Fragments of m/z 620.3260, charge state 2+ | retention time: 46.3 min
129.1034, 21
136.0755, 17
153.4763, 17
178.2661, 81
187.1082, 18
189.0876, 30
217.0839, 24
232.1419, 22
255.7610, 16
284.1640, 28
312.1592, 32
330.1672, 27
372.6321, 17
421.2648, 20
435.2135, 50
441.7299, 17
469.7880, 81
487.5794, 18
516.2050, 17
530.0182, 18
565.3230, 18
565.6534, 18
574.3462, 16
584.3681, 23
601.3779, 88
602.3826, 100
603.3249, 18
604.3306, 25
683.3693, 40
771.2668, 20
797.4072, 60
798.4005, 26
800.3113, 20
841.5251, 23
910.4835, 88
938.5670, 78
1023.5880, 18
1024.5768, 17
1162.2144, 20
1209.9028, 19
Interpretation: DTILNSNHIGR [firm]
Molecular formula: C51H86N18O18; Monoisotopic mass: 1238.6367 Da; Bond coverage: 5 of 10; Organism: Homo sapiens; Measured neutral mass: 1238.637 Da; Stretches of unproven order: D1-T2, S6-I9, G10-R11
Marked peaks: 189.0876 [a2]; 217.0839 [b2]; 232.1419 [y2]; 312.1592 [b3-H2O]; 330.1672 [b3]; 683.3693 [y6]; 797.4072 [y7]; 910.4835 [y8]; 1023.5880 [y9]

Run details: The sample comes from Homo sapiens. Experimental condition: clinical group: acute myeloid leukemia; extract: HLA-bound peptides (immunoprecipitation). These are peptides measured without any protease digest. Precursors were fragmented using HCD.